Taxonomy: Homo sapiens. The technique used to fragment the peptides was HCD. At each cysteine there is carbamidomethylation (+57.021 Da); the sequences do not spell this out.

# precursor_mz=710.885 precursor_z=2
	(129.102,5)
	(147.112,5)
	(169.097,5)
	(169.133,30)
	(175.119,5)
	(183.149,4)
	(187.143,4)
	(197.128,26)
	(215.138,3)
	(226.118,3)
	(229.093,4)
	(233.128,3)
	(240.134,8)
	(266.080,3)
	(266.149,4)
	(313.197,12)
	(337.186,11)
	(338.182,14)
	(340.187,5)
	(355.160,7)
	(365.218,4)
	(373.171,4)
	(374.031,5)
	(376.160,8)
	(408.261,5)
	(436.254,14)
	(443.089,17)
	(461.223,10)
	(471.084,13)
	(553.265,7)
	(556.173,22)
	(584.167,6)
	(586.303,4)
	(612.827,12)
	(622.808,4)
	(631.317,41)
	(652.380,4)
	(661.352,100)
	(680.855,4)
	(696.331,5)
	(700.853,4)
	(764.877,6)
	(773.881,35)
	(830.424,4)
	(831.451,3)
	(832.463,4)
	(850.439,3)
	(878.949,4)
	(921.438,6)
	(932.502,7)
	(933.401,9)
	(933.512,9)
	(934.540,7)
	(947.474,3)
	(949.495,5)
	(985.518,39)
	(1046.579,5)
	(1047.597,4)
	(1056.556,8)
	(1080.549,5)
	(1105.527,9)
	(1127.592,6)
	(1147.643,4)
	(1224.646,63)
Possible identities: {"VPPAAPAALEEVEK": "90%"}
Calculated monoisotopic mass: 1419.7609 Da; Matched intensity: 49%; Bonds covered: 6 of 13; Protein match: tRNA (uracil-5-)-methyltransferase homolog A (TRMT2A, Q8IZ69); Position in protein: 31-44; Organism: Homo sapiens
Peaks accounted for:
	(129.102,5) = y(1)-H2O
	(147.112,5) = y(1)
	(169.097,5) = int PA
	(169.133,30) = a(2)
	(175.119,5) = ?
	(183.149,4) = ?
	(187.143,4) = ?
	(197.128,26) = b(2)
	(215.138,3) = ?
	(226.118,3) = ?
	(229.093,4) = ?
	(233.128,3) = ?
	(240.134,8) = int PAA
	(266.080,3) = ?
	(266.149,4) = int PPA
	(313.197,12) = ?
	(337.186,11) = int PPAA
	(338.182,14) = ?
	(340.187,5) = ?
	(355.160,7) = ?
	(365.218,4) = b(4)
	(373.171,4) = ?
	(374.031,5) = ?
	(376.160,8) = ?
	(408.261,5) = a(5)
	(436.254,14) = b(5)
	(443.089,17) = ?
	(461.223,10) = ?
	(471.084,13) = ?
	(553.265,7) = ?
	(556.173,22) = ?
	(584.167,6) = ?
	(586.303,4) = ?
	(612.827,12) = y(12)++
	(622.808,4) = ?
	(631.317,41) = ?
	(652.380,4) = ?
	(661.352,100) = y(13)++
	(680.855,4) = ?
	(696.331,5) = ?
	(700.853,4) = ?
	(764.877,6) = ?
	(773.881,35) = ?
	(830.424,4) = ?
	(831.451,3) = ?
	(832.463,4) = ?
	(850.439,3) = ?
	(878.949,4) = ?
	(921.438,6) = ?
	(932.502,7) = ?
	(933.401,9) = ?
	(933.512,9) = ?
	(934.540,7) = ?
	(947.474,3) = ?
	(949.495,5) = ?
	(985.518,39) = y(9)
	(1046.579,5) = ?
	(1047.597,4) = ?
	(1056.556,8) = y(10)
	(1080.549,5) = ?
	(1105.527,9) = ?
	(1127.592,6) = y(11)
	(1147.643,4) = ?
	(1224.646,63) = y(12)